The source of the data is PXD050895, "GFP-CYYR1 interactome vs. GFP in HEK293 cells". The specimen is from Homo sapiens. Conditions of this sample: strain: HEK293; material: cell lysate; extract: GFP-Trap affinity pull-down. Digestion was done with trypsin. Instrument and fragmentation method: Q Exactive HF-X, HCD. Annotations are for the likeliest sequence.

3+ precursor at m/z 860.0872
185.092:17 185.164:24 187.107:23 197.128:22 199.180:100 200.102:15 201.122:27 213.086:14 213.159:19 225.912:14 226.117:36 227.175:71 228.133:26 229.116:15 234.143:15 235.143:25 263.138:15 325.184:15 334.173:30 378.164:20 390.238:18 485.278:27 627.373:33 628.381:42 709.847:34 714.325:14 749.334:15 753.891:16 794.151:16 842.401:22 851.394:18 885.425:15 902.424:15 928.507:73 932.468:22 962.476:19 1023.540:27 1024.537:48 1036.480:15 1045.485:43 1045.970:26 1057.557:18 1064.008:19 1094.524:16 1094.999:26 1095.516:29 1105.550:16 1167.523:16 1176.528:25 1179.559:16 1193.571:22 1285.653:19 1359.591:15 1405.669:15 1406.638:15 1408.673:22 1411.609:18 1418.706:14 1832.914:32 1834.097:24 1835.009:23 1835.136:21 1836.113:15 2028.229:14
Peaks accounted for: a2+ (199.18), b2+ (227.18), y2+ (234.14), int. YVD (378.16), b3+ (390.24), y8+ (902.42), y19-H2O++ (1036.48), y19++ (1045.49), y20++ (1095.00), y21-H2O++ (1167.52), y21++ (1176.53), y13+ (1359.59)
Peptide matches:
1. ILYVDLDLHHGDGVEDAFSFTSK: probable, 90%
Modified residues: none
Explained intensity: 25%
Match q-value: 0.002
Protein: Histone deacetylase 8 (HDAC8, Q9BY41)
Position in protein: 172-194
Stretches of unproven order: D5-H10, G11-E15, D16-T21, S22-K23